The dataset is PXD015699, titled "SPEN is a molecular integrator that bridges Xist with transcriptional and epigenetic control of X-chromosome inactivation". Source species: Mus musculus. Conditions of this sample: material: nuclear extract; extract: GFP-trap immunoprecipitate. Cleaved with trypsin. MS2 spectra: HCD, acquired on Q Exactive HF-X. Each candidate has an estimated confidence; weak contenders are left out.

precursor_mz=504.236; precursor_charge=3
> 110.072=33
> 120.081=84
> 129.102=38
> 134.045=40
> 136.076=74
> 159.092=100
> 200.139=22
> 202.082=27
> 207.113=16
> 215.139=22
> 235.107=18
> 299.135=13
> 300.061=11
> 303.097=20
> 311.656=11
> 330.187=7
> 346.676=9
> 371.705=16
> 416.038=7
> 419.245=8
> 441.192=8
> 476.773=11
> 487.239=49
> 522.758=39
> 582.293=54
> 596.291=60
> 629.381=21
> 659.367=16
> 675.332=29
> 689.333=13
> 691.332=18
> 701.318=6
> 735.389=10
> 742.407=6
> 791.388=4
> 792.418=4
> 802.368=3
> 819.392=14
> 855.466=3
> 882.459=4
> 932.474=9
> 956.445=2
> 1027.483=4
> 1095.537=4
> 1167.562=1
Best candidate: ESRESRLDAFWD, 0.90
Intensity explained: 42% | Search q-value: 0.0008 | Protein: Protein kinase C binding protein 1 (Zmynd8, Q80Y82) | Position in protein: 1244-1255 | Measured neutral mass: 1509.686 Da | Stretches of unproven order: S2-D8
Fragment annotation:
imm F: 120.08
y1: 134.05
imm W: 159.09
b8(2+): 487.24
b9(2+): 522.76
b10(2+): 596.29
b11(2+): 689.33
y11(2+): 691.33
b8-NH3: 956.45
b9-NH3: 1027.48